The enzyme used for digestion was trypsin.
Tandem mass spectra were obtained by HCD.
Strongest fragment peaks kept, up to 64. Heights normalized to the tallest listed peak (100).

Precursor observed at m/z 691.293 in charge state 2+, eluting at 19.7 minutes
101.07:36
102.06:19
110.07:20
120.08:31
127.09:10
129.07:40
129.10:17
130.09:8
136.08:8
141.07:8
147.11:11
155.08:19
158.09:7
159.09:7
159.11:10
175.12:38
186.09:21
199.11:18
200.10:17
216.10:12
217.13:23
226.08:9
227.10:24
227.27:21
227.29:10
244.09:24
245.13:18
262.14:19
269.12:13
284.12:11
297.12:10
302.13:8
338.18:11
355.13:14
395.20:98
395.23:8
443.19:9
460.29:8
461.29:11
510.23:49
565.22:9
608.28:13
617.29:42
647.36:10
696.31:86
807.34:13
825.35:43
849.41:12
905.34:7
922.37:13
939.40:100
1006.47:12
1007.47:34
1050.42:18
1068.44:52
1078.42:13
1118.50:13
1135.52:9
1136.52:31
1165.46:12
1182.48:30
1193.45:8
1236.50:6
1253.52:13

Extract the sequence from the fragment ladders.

Neutral mass 1380.571 Da (precursor m/z 691.293, 2+).

The y series is read from the C-terminus and starts from water plus a proton (19.018):
y1 175.12: +156.10 = R
y2 338.18: +163.06 = Y
y3 395.20: +57.02 = G
y4 510.23: +115.03 = D
y5 696.31: +186.08 = W
y6 825.35: +129.04 = E
y7 939.40: +114.05 = N
y8 1068.44: +129.04 = E
y9 1182.48: +114.04 = N
y10 1253.52: +71.04 = A
Taking the last y ion from MH+ leaves 128.06 = tentatively Q, or A + G, order unknown

b ladder, read from the N-terminal end, beginning with a proton (1.007):
b 129.07: +128.06 = tentatively Q, or A + G, order unknown
b 200.10: +71.03 = A
b 443.19: +243.09 = tentatively D + Q, or E + N, or G + W, order unknown

Putting the steps together: <gap 128.06>ANENEWDGYR. This is not a full sequence.

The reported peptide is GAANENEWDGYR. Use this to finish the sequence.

128.06 = GA (calculated 128.059)
The whole peptide comes to 1380.569 Da, against 1380.571 measured.

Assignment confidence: firm
Annotated peaks:
ion	m/z
y1	175.12
y2	338.18
y3	395.20
y4	510.23
y5	696.31
y6	825.35
y7	939.40
y8	1068.44
y9	1182.48
y10	1253.52
b2	129.07
b3	200.10
b5	443.19
y1-NH3	158.09
y6-H2O	807.34
y7-NH3	922.37
y8-H2O	1050.42
y9-NH3	1165.46
y10-NH3	1236.50
b4-NH3	297.12
a2	101.07
AN internal	186.09
NE-CO internal	216.10
NE-H2O internal	226.08
NE internal	244.09
Imm-E	102.06
Imm-Y	136.08
Imm-W	159.09